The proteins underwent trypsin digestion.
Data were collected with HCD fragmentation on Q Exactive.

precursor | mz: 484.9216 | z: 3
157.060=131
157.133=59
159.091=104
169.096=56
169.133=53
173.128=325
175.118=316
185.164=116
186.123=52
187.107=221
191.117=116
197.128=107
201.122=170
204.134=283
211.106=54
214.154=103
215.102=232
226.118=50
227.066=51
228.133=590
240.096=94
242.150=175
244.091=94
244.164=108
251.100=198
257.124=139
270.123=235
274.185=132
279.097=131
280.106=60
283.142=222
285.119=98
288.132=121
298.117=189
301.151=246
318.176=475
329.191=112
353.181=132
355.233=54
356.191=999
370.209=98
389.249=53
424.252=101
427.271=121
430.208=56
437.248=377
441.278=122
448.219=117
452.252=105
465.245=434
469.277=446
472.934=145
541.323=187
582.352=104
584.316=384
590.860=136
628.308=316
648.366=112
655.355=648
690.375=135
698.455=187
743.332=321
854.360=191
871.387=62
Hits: {"VQQLLQDYFNGK": "near certain"}
Elemental formula: C66H101N17O20; Precursor mass error: +1.4 ppm
Marked peaks: 186.12 y2-H2O+, 187.11 y2-NH3+, 204.13 y2+, 211.11 b2-NH3+, 214.15 QL-CO internal, 228.13 b2+, 242.15 QL internal, 244.09 QD internal, 251.10 DY-CO internal, 257.12 QQ internal, 279.10 DY internal, 301.15 y3-NH3+, 318.18 y3+, 355.23 QLL internal, 356.19 b3+, 370.21 QQL internal, 441.28 a4+, 448.22 y4-NH3+, 452.25 b4-NH3+, 465.25 y4+, 469.28 b4+, 582.35 b5+, 628.31 y5+, 743.33 y6+, 854.36 y7-NH3+, 871.39 y7+